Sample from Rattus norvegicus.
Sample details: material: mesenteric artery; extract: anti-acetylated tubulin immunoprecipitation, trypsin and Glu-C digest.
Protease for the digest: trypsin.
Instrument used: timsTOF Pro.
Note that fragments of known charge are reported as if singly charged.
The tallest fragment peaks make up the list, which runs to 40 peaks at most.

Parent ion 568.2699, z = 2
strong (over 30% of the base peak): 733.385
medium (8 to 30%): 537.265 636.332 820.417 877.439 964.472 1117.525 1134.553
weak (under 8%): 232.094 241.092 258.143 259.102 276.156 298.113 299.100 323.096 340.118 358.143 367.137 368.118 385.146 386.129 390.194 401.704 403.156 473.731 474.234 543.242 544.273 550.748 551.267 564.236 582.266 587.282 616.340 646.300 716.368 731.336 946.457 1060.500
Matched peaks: 276.156 y2 +EK, 390.194 y3 +N, 537.265 y4 +F, 636.332 y5 +V, 733.385 y6 +P, 820.417 y7 +S, 877.439 y8 +G, 964.472 y9 +S, 259.102 b3 +GNS, 403.156 b5 +GS, 258.143 y2-H2O, 401.704 y7-H2O(2+), 946.457 y9-H2O, 473.731 y9-H2O(2+), 1060.500 y10-H2O, 241.092 b3-H2O, 298.113 b4-H2O, 299.100 b4-NH3, 385.146 b5-H2O, 386.129 b5-NH3, 232.094 int SGS, 587.282 int PVFNE, 474.234 y9-H2O(2+) iso1
Call: GNSGSPVFNEK
Assignment confidence: firm, 99%
Alternatives: none
Mods: none; Chemical formula: C48H74N14O18; Monoisotopic mass: 1134.5306 Da; Mass error: -4.7 ppm; Backbone bonds with an ion: 8 of 10; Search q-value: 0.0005; Protein's organism: Staphylococcus aureus; Peptide ends: one end was not made by the enzyme